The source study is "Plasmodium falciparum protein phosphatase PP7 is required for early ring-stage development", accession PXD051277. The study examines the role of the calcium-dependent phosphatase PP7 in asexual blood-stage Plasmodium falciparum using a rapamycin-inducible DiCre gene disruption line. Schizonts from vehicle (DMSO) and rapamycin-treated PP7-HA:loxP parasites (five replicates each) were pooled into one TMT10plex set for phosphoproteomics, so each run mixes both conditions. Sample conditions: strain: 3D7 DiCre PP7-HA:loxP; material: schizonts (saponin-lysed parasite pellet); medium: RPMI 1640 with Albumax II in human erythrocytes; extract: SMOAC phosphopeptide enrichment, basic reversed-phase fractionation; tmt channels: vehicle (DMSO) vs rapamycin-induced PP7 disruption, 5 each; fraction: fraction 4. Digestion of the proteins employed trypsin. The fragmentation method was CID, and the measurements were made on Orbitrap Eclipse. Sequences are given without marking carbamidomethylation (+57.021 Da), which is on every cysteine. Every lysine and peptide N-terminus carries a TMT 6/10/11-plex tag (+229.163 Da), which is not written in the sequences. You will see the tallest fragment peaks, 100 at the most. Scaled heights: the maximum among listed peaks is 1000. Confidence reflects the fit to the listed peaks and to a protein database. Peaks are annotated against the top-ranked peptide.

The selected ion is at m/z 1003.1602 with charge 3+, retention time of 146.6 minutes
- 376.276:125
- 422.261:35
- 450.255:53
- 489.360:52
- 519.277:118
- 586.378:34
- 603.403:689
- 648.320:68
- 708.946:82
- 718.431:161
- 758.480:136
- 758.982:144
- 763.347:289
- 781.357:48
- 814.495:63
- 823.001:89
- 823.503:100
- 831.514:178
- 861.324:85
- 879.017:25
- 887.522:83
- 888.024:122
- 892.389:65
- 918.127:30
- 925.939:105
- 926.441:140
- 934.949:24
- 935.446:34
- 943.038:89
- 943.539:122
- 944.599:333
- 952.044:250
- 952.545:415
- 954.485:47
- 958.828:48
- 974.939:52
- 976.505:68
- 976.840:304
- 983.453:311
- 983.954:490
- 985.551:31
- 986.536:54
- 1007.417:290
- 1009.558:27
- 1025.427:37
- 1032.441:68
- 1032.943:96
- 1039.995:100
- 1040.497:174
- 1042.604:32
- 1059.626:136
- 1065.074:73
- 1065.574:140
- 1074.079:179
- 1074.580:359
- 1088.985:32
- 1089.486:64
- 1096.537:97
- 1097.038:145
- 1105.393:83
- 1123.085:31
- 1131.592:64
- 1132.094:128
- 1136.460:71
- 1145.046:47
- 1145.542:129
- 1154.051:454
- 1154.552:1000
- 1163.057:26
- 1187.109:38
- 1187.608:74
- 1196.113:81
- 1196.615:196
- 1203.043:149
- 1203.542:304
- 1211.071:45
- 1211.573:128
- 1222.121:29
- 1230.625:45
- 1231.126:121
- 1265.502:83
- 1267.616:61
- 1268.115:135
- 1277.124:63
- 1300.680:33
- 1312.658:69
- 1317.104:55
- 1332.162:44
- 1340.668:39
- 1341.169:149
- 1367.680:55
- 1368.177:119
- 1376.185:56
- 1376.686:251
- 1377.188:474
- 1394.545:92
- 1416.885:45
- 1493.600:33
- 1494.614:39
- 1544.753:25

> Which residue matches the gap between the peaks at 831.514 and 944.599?
Gap: 113.085 | Match: leucine or isoleucine (L/I) | Residue mass: 113.084

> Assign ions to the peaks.
376.276 -> y1 +K; 489.360 -> y2 +L; 603.403 -> y3 +N; 718.431 -> y4 +D; 831.514 -> y5 +I; 944.599 -> y6 +I; 1059.626 -> y7 +D; 1416.885 -> y8 +K; 708.946 -> y8++; 758.480 -> y9++ +V; 823.001 -> y10++ +E; 887.522 -> y11++ +E; 952.044 -> y12++ +E; 1009.558 -> y13++ +D; 1074.079 -> y14++ +E; 1131.592 -> y15++ +D; 1196.113 -> y16++ +E; 450.255 -> b2 +GY; 861.324 -> b5 +S[Phospho]ED; 1105.393 -> b7 +ED; 1032.441 -> b13++; 1088.985 -> b14++ +I; 1203.043 -> b16++ +ID; 586.378 -> y3-NH3; 814.495 -> y5-NH3; 1042.604 -> y7-NH3; 879.017 -> y11-NH3++; 943.038 -> y12-H2O++; 943.539 -> y12-NH3++; 1065.074 -> y14-H2O++; 1065.574 -> y14-NH3++; 1123.085 -> y15-NH3++; 1187.109 -> y16-H2O++; 1187.608 -> y16-NH3++; 1230.625 -> y17-H3PO4++; 519.277 -> b3-H3PO4; 648.320 -> b4-H3PO4; 763.347 -> b5-H3PO4; 892.389 -> b6-H3PO4; 1007.417 -> b7-H3PO4; 1136.460 -> b8-H3PO4; 1265.502 -> b9-H3PO4; 1394.545 -> b10-H3PO4; 1493.600 -> b11-H3PO4; 925.939 -> b12-H3PO4++; 983.453 -> b13-H3PO4++; 1039.995 -> b14-H3PO4++; 1096.537 -> b15-H3PO4++; 1154.051 -> b16-H3PO4++; 1211.071 -> b17-H3PO4++; 1267.616 -> b18-H3PO4++; 422.261 -> a2; 758.982 -> y9++ 13C; 823.503 -> y10++ 13C; 888.024 -> y11++ 13C; 926.441 -> b12-H3PO4++ 13C; 952.545 -> y12++ 13C; 983.954 -> b13-H3PO4++ 13C; 1032.943 -> b13++ 13C; 1040.497 -> b14-H3PO4++ 13C; 1074.580 -> y14++ 13C; 1089.486 -> b14++ 13C; 1097.038 -> b15-H3PO4++ 13C; 1132.094 -> y15++ 13C; 1154.552 -> b16-H3PO4++ 13C; 1196.615 -> y16++ 13C; 1203.542 -> b16++ 13C; 1231.126 -> y17-H3PO4++ 13C; 1268.115 -> b18-H3PO4++ 13C; 1494.614 -> b11-H3PO4 13C

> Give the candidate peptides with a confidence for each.
#1 GYS[Phospho]EDEDEEEVKDIIDNLK [99%]

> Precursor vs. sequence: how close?
Calculated m/z: 1003.1595; error: +0.7 ppm.

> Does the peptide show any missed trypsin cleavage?
Uncut after K12; total 1.